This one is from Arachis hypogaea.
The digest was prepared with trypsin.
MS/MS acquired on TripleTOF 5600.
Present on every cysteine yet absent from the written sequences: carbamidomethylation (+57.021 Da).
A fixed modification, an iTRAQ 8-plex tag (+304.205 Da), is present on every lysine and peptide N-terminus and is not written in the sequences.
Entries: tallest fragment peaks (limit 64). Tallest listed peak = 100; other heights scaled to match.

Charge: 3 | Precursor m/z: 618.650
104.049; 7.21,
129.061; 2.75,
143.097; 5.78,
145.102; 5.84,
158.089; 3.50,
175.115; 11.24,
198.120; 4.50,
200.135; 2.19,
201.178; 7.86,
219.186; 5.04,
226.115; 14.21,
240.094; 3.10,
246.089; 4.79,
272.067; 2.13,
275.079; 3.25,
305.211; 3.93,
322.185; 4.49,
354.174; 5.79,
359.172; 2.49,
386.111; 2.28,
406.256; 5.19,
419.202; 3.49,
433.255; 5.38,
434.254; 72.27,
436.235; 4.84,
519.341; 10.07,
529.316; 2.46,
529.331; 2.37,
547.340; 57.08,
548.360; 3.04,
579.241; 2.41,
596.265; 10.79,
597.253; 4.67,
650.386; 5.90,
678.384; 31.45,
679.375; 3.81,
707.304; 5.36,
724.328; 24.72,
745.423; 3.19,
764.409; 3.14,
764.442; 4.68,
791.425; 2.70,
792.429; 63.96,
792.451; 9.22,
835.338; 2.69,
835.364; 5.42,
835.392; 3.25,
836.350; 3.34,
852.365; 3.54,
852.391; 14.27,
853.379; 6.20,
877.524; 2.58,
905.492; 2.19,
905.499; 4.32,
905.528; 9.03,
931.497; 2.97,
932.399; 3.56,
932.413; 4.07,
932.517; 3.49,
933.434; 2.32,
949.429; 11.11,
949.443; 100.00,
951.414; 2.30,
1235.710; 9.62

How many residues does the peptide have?
12 residues in total.

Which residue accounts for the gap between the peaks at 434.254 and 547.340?
A residue mass of 113.084, that of leucine or isoleucine (L/I), matches the observed gap of 113.086.

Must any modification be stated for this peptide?
No, nothing to report.

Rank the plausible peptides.
ELMNLPQQCNFR - confident

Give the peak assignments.
b1 (434.254) | b4 (792.429) | b2 (547.340) | b3 (678.384) | y5 (724.328) | y7 (949.429) | y4 (596.265) | a2 (519.341) | a3 (650.386) | y6-NH3 (835.364) | y5-NH3 (707.304) | a1 (406.256) | y3 (436.235) | int MN (246.089) | y2 (322.185) | b5 (905.499) | cleaved tag (305.211) | y7-NH3 (932.399) | y6 (852.365) | y3-NH3 (419.202) | int CN (275.079) | int LMN (359.172) | y4-NH3 (579.241) | b2-H2O (529.331)

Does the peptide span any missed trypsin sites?
Zero.